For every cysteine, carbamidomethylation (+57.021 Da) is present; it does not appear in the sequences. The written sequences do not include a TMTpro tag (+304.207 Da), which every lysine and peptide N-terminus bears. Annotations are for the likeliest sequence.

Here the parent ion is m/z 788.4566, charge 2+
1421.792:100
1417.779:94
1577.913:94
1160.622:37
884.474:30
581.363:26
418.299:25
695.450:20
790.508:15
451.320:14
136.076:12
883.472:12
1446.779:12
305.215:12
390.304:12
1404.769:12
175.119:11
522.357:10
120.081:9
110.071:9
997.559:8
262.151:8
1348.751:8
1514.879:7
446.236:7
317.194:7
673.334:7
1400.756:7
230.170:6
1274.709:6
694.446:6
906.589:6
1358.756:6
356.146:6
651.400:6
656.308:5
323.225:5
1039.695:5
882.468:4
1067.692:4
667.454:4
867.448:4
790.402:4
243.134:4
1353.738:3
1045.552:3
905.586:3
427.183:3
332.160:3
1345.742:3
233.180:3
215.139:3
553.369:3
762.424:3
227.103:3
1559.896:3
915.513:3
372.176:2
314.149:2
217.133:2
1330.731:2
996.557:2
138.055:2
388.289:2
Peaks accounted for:
175.119	y1 +R
317.194	y3 +AA
446.236	y4 +E
882.468	y8
418.299	b1 +I
581.363	b2 +Y
694.446	b3 +I
390.304	a1
553.369	a2
136.076	Imm-Y
305.215	whole tag
Plausible peptides:
* IYIPLPEEAAR, secure, 99%
Modified residues: only the fixed ones; Monoisotopic mass: 1574.8993 Da; Precursor mass error: -0.4 ppm; Intensity explained: 16%; Bond coverage: 6 of 10; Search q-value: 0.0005; Source protein: Vacuolar protein sorting-associated protein 4A (Vps4a, Q793F9); Location: 289-299; Neutral mass: 1574.899 Da; Stretches of unproven order: P4-E7

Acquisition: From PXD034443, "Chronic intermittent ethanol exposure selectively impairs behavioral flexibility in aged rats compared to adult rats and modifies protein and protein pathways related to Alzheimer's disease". The sample under study is from Rattus norvegicus. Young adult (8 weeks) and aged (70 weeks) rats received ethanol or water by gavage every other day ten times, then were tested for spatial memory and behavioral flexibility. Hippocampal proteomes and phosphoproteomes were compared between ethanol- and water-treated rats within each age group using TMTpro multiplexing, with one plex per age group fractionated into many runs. Conditions of this sample: material: hippocampus; time: young adult (8 weeks old at start); tmt mix: ethanol gavage and water gavage rats; fraction: 6. The proteins had been digested by trypsin. The instrument used was Q Exactive HF.